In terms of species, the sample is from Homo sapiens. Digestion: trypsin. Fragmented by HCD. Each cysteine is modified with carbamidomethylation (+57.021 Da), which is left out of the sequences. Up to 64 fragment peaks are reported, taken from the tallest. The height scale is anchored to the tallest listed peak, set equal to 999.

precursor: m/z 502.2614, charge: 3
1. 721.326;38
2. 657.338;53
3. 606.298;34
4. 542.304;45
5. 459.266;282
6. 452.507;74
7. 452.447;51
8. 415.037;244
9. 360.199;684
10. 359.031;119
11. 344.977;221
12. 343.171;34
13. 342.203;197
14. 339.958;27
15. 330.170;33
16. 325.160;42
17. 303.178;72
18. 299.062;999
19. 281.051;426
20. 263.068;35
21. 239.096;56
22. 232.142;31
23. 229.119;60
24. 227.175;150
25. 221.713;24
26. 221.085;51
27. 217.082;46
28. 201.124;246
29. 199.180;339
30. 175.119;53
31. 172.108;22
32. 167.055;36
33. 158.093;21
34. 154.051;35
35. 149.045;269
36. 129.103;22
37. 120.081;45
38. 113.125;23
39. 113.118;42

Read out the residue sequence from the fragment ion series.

The neutral mass of the precursor (m/z 502.2614, 3+) is 1503.762 Da.

y series | from C-terminus | start H2O + H+ (19.018):
y1 175.119: +156.101 = R
y2 232.142: +57.023 = G
y3 303.178: +71.036 = A
y4 360.199: +57.021 = G
y5 459.266: +99.067 = V
y6 606.298: +147.032 = M(+15.99)
y7 721.326: +115.028 = D
How far from the last y ion to MH+? 783.44 = a gap, left open

Beginning at a proton (1.007), read the b ions from the N-terminus:
b2 227.175: +226.168 = a mass that would fit L/I + L/I
b3 342.203: +115.028 = D

From b 342.203, y 721.326 and the neutral mass: 442.25 = a gap, left open

Sequence with mass gaps: [226.168 Da]D[442.25 Da]DM[Oxidation]VGAGR.

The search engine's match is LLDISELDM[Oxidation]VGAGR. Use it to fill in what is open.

Gap 226.168 -> LL (226.168)
Gap 442.25 -> ISEL (442.243)
Calculated mass 1503.760 Da; observed 1503.762 Da.

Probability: 99%
Assignments: 158.093 -> y(1)-NH3; 175.119 -> y(1); 199.180 -> a(2); 227.175 -> b(2); 232.142 -> y(2); 303.178 -> y(3); 342.203 -> b(3); 343.171 -> y(4)-NH3; 360.199 -> y(4); 459.266 -> y(5); 542.304 -> y(6)-CH4SO; 606.298 -> y(6); 721.326 -> y(7)